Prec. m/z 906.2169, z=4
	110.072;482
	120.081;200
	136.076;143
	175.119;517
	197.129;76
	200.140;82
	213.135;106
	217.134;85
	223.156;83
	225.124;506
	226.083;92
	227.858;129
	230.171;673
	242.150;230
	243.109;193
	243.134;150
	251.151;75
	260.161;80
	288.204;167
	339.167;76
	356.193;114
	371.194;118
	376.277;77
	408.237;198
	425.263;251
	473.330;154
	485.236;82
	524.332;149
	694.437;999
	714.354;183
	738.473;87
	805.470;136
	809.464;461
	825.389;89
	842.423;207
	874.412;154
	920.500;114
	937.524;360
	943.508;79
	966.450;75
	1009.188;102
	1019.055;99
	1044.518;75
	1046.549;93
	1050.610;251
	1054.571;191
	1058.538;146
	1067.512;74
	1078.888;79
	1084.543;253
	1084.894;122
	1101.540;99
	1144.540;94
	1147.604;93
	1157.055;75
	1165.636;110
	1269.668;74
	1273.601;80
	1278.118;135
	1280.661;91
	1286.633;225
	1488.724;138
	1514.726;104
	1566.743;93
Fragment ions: 110.07 imm. H, 120.08 imm. F, 175.12 y1, 213.14 y3 2+, 223.16 HI-CO internal, 225.12 b2-H2O, 230.17 cleaved tag, 242.15 IQ internal, 243.11 QN internal, 243.13 b2, 251.15 HI internal, 288.20 y2, 356.19 IQN internal, 371.19 b3, 408.24 y3-NH3, 425.26 y3, 485.24 b4, 524.33 y4, 694.44 y6, 809.46 y7, 920.50 y8-NH3, 937.52 y8, 1019.06 y16 2+, 1046.55 y26 3+, 1050.61 y9, 1054.57 y17 2+, 1067.51 b9-NH3, 1084.54 b9, 1147.60 y19 2+, 1165.64 y10, 1269.67 y21 2+, 1278.12 b21-NH3 2+, 1280.66 y11, 1286.63 b21 2+, 1514.73 b13, 1566.74 y14
Peptide candidates:
  [Acetyl]-SIQNLNTRDPFADAIK[TMT6plex]GNDDDIQDGLVHIR | 99%
Explained intensity: 73% | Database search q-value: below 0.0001 | Species: Drosophila melanogaster

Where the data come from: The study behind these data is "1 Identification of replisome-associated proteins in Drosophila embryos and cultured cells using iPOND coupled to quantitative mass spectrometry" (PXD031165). This one is from Drosophila melanogaster. Conditions of this sample: extract: iPOND streptavidin pull-down of EdU-labelled nascent chromatin; multiplexed conditions: EdU pulse and thymidine chase replicates. Cleaved with trypsin. Ions fragmented via HCD.